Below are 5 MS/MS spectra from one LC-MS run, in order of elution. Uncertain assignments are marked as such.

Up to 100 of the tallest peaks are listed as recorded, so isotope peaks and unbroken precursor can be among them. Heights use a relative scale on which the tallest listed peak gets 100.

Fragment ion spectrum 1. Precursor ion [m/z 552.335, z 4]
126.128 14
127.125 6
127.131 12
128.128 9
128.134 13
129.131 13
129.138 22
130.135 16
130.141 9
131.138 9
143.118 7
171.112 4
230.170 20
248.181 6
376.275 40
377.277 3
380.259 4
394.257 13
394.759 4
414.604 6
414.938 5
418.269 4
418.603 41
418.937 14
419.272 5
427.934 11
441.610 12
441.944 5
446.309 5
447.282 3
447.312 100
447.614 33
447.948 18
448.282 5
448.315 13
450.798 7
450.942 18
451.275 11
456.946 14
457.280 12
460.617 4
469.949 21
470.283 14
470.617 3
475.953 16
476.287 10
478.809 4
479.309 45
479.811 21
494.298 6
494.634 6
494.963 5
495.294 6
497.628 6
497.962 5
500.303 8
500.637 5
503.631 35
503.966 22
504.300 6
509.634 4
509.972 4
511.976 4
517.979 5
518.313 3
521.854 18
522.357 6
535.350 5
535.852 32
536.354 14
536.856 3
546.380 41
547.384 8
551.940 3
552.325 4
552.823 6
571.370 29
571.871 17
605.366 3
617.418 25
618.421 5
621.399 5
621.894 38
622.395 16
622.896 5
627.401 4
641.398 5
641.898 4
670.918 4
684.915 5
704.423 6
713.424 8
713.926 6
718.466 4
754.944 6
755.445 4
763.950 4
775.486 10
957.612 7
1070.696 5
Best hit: [+229.1629]-EK[+229.1629]AGLLATLQDTQ[+0.9840]K[+229.1629] via the M+2 peak, 50% / [+229.1629]-EK[+229.1629]AGLLATLQ[+0.9840]DTQK[+229.1629] via the M+2 peak, 30% / [+229.1629]-EK[+229.1629]AGLLATLQDTQK[+229.1629] via the M+3 peak, 5%
The 1 Da shift has two readings: isotope or deamidation.
Ions assigned for the leading candidate: y1 at 376.275 | b3++ at 394.257 | b5 at 957.612 | b5++ at 479.309 | b6 at 1070.696 | b6++ at 535.852 | b7++ at 571.370 | b8++ at 621.894 | cleaved tag at 230.170 | reporter at 126.128 | reporter at 127.125 | reporter at 127.131 | reporter at 128.128 | reporter at 128.134 | reporter at 129.131 | reporter at 129.138 | reporter at 130.135 | reporter at 130.141 | reporter at 131.138 | y1 13C at 377.277 | b3++ 13C at 394.759 | b5++ 13C at 479.811 | b6++ 13C at 536.354 | b6++ 13C2 at 536.856 | b7++ 13C at 571.871 | b8++ 13C at 622.395 | b8++ 13C2 at 622.896

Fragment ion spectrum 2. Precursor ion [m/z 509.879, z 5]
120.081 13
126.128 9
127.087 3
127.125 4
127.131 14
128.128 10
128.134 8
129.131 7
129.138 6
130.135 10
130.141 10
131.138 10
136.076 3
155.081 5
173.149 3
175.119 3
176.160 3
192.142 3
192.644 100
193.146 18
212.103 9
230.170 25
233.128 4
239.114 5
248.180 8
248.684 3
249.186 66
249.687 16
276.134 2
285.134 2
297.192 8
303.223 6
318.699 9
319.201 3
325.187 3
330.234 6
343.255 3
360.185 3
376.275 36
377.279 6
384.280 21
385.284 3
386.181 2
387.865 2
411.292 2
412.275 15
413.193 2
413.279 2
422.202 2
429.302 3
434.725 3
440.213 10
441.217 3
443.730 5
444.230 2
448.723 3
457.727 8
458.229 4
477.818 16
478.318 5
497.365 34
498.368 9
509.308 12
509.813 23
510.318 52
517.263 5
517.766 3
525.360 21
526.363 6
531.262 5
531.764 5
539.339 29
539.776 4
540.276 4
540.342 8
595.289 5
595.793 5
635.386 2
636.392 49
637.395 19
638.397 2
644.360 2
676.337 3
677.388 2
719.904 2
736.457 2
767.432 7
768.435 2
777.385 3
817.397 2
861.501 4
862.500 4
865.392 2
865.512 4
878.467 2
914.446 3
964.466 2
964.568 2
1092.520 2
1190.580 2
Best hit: [+229.1629]-M[+15.9949]VIPGGIDVHTHFQMPYK[+229.1629] via the M+1 peak, 50% / [+229.1629]-MVIP[+15.9949]GGIDVHTHFQMPYK[+229.1629] via the M+1 peak, 30%
The doubt is over which residue is modified.
Ions assigned for the leading candidate: y1 at 376.275 | y2 at 539.339 | y3 at 636.392 | y3++ at 318.699 | y4 at 767.432 | y5-NH3 at 878.467 | b2-CH4SO at 412.275 | b3-CH4SO at 525.360 | b6-CH4SO at 736.457 | b8-CH4SO at 964.568 | int PGG at 212.103 | int IPGG at 325.187 | int THF at 386.181 | int HFQ at 413.193 | int PGGID at 440.213 | immonium F at 120.081 | immonium Y at 136.076 | cleaved tag at 230.170 | reporter at 126.128 | reporter at 127.125 | reporter at 127.131 | reporter at 128.128 | reporter at 128.134 | reporter at 129.131 | reporter at 129.138 | reporter at 130.135 | reporter at 130.141 | reporter at 131.138 | y3++ 13C at 319.201 | y1 13C at 377.279 | b2-CH4SO 13C at 413.279 | int PGGID 13C at 441.217 | b3-CH4SO 13C at 526.363 | y2 13C at 540.342 | y3 13C at 637.395 | y3 13C2 at 638.397 | y4 13C at 768.435

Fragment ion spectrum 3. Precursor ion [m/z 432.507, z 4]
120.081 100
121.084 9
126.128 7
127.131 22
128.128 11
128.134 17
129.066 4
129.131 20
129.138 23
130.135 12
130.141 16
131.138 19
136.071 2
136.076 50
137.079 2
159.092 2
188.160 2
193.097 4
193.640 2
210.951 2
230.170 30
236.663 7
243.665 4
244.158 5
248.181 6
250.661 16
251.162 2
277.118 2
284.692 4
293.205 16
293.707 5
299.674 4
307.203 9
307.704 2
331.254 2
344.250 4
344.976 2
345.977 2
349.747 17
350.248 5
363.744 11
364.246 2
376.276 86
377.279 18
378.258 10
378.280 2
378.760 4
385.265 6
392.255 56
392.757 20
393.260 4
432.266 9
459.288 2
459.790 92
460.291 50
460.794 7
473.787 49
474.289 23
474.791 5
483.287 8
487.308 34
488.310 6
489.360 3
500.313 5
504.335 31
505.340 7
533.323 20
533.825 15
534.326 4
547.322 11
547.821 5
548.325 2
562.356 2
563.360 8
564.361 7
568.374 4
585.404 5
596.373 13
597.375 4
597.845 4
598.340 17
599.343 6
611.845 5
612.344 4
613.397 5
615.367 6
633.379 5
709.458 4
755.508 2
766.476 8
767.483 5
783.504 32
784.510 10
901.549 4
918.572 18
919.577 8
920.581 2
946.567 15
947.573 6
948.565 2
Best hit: [+229.1629]-RNIIGYFEQK[+229.1629] via the M+1 peak, 99%
Elemental formula: C74[13C]8H130N18[15N]2O20
Share of listed intensity explained: 71%
Ions assigned: y1 at 376.276 | y2 at 504.335 | y3 at 633.379 | b1++ at 193.640 | b2 at 500.313 | b2++ at 250.661 | b3 at 613.397 | b3++ at 307.203 | b4++ at 363.744 | b5 at 783.504 | b5++ at 392.255 | b6 at 946.567 | b6++ at 473.787 | b7++ at 547.322 | b8++ at 611.845 | y2-NH3 at 487.308 | y2-NH3++ at 244.158 | y3-H2O at 615.367 | b2-NH3 at 483.287 | b3-NH3 at 596.373 | b4-NH3 at 709.458 | b5-NH3 at 766.476 | a3 at 585.404 | a5 at 755.508 | a6 at 918.572 | int FE at 277.118 | immonium F at 120.081 | immonium Y at 136.076 | cleaved tag at 230.170 | reporter at 126.128 | reporter at 127.131 | reporter at 128.128 | reporter at 128.134 | reporter at 129.131 | reporter at 129.138 | reporter at 130.135 | reporter at 130.141 | reporter at 131.138 | immonium F 13C at 121.084 | immonium Y 13C at 137.079 | b2++ 13C at 251.162 | b3++ 13C at 307.704 | b4++ 13C at 364.246 | y1 13C at 377.279 | y1 13C2 at 378.280 | b5++ 13C at 392.757 | b5++ 13C2 at 393.260 | b6++ 13C at 474.289 | b6++ 13C2 at 474.791 | y2-NH3 13C at 488.310 | y2 13C at 505.340 | b7++ 13C at 547.821 | b7++ 13C2 at 548.325 | b3-NH3 13C at 597.375 | b8++ 13C at 612.344 | b5-NH3 13C at 767.483 | b5 13C at 784.510 | a6 13C at 919.577 | a6 13C2 at 920.581 | b6 13C at 947.573

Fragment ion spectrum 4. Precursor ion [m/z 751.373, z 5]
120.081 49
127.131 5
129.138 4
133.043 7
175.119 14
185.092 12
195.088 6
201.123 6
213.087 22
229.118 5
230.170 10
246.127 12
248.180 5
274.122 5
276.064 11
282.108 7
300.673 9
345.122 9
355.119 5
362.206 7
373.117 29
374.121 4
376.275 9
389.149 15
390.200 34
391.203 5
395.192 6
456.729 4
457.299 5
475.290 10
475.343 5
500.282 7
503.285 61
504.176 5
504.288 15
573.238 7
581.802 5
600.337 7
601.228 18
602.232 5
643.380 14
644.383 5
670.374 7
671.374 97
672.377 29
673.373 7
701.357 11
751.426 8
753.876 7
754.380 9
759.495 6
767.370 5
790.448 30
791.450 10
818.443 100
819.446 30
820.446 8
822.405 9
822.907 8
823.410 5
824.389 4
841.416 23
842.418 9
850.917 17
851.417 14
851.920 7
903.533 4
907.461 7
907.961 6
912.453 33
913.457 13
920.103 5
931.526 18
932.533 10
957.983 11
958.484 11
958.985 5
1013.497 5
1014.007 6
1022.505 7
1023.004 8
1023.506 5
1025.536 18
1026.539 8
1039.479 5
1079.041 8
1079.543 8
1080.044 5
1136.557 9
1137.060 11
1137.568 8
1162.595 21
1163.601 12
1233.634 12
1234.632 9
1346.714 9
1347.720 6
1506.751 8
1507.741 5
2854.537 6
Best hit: [+229.1629]-C[+57.0215]LPAFLPDC[+57.0215]LDLETLGHC[+57.0215]LAHLAGM[+15.9949]GGSPVER via the M+1 peak, 85%
Elemental formula: C159[13C]4H260N43[15N]O49S4
Share of listed intensity explained: 69%
Ions assigned: y1 at 175.119 | y4 at 500.282 | y7 at 701.357 | b1 at 390.200 | b2 at 503.285 | b3 at 600.337 | b4 at 671.374 | b5 at 818.443 | b6 at 931.526 | y9-CH4SO at 841.416 | y10-CH4SO at 912.453 | y11-CH4SO at 1025.536 | y12-CH4SO at 1162.595 | y13-CH4SO at 1233.634 | y14-CH4SO at 1346.714 | y15-CH4SO at 1506.751 | a1 at 362.206 | a2 at 475.290 | a4 at 643.380 | a5 at 790.448 | a6 at 903.533 | int GHC[+57.0215] at 355.119 | int PDC[+57.0215] at 373.117 | int DC[+57.0215]L at 389.149 | int DC[+57.0215]LD at 504.176 | int PDC[+57.0215]LD at 601.228 | immonium F at 120.081 | immonium C(cam) at 133.043 | cleaved tag at 230.170 | reporter at 127.131 | reporter at 129.138 | int PDC[+57.0215] 13C at 374.121 | b1 13C at 391.203 | b2 13C at 504.288 | int PDC[+57.0215]LD 13C at 602.232 | a4 13C at 644.383 | b4 13C at 672.377 | a5 13C at 791.450 | b5 13C at 819.446 | b5 13C2 at 820.446 | y9-CH4SO 13C at 842.418 | y10-CH4SO 13C at 913.457 | b6 13C at 932.533 | y11-CH4SO 13C at 1026.539 | y12-CH4SO 13C at 1163.601 | y13-CH4SO 13C at 1234.632 | y14-CH4SO 13C at 1347.720 | y15-CH4SO 13C at 1507.741

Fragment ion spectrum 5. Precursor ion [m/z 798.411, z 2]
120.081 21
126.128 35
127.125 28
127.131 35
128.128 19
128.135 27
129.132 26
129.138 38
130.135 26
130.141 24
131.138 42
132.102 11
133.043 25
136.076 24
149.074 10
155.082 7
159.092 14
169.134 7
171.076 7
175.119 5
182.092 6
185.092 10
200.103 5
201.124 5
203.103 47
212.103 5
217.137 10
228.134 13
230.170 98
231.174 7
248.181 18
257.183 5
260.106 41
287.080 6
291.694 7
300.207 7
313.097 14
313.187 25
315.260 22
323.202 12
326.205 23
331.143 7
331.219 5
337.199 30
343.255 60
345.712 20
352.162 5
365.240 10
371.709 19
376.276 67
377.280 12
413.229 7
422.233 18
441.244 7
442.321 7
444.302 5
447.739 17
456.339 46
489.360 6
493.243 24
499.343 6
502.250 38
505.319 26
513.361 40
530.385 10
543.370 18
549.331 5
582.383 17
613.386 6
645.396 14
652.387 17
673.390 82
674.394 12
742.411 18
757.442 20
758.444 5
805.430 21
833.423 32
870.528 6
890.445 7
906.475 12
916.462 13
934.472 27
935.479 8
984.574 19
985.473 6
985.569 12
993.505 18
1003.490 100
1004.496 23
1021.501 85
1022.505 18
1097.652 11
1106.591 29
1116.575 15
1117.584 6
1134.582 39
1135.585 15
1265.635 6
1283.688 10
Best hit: [+229.1629]-ILGC[+57.0215]C[+57.0215]TSLMQAI, 99%
Elemental formula: C64[13C]4H119N16[15N]O20S3
Share of listed intensity explained: 59%
Ions assigned: y1 at 132.102 | b1 at 343.255 | b2 at 456.339 | b3 at 513.361 | b4 at 673.390 | b5 at 833.423 | b6 at 934.472 | b7 at 1021.501 | b8 at 1134.582 | b9 at 1265.635 | y3-H2O at 313.187 | b6-H2O at 916.462 | b7-H2O at 1003.490 | b8-H2O at 1116.575 | a1 at 315.260 | a4 at 645.396 | a5 at 805.430 | a6 at 906.475 | a7 at 993.505 | a8 at 1106.591 | int LGC[+57.0215] at 331.143 | immonium C(cam) at 133.043 | cleaved tag at 230.170 | reporter at 126.128 | reporter at 127.125 | reporter at 127.131 | reporter at 128.128 | reporter at 128.135 | reporter at 129.132 | reporter at 129.138 | reporter at 130.135 | reporter at 130.141 | reporter at 131.138 | cleaved tag 13C at 231.174 | b4 13C at 674.394 | b6 13C at 935.479 | b7-H2O 13C at 1004.496 | b7 13C at 1022.505 | b8-H2O 13C at 1117.584 | b8 13C at 1135.585

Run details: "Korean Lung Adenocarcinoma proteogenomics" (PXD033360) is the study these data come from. Derived from Homo sapiens. Recorded for this sample: material: lung tissue; clinical group: never-smoker lung adenocarcinoma without EGFR or ALK alteration; extract: tryptic peptides, high-pH reversed-phase fraction, global proteome; fraction: 19. Proteins were subjected to digestion with trypsin. Acquired on Q Exactive with HCD.